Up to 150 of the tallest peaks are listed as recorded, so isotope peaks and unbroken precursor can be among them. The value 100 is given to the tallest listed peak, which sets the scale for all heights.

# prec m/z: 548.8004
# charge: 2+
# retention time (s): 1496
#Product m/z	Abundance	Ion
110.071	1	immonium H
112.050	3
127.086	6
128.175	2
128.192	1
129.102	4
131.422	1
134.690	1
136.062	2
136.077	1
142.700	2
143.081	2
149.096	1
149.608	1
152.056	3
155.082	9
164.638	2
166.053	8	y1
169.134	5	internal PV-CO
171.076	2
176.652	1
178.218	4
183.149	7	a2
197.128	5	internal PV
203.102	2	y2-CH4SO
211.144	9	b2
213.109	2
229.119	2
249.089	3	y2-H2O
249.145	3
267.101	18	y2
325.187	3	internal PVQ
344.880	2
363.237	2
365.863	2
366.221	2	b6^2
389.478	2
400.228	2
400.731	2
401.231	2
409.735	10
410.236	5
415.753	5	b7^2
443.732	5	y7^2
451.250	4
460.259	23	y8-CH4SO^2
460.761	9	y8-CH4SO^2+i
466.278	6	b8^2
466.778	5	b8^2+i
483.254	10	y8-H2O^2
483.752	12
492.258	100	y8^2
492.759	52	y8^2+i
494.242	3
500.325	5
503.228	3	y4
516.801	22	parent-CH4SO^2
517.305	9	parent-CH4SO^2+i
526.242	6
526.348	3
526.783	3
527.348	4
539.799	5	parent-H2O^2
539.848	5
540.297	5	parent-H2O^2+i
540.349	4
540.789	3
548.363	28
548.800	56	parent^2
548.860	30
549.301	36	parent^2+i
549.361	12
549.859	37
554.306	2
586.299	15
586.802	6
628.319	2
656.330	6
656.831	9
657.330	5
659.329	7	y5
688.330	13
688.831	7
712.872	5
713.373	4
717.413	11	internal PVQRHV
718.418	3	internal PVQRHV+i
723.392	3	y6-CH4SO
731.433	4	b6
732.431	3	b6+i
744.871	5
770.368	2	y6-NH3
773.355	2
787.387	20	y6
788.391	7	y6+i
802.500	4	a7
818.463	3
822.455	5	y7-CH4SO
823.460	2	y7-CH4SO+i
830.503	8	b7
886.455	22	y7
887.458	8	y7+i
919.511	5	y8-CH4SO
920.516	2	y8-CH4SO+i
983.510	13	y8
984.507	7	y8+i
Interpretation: IPVQRHVTM[Oxidation]
Conf.: 99%
Modifications: oxidation on M9; Theoretical neutral mass: 1095.5859 Da; Precursor mass error: +0.3 ppm; Share of listed intensity explained: 63%; Protein's organism: Homo sapiens; Precursor neutral mass: 1095.586 Da

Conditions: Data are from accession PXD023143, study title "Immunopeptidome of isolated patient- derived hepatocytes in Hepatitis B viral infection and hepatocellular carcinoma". Sample origin: Homo sapiens. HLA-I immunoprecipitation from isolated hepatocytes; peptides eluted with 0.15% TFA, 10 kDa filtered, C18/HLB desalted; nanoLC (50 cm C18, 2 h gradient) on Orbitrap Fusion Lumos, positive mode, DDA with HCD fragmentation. The sample: extract: HLA-I bound peptides (immunoprecipitation). The samples were not digested with a protease. Data were collected with HCD fragmentation on Orbitrap Fusion Lumos.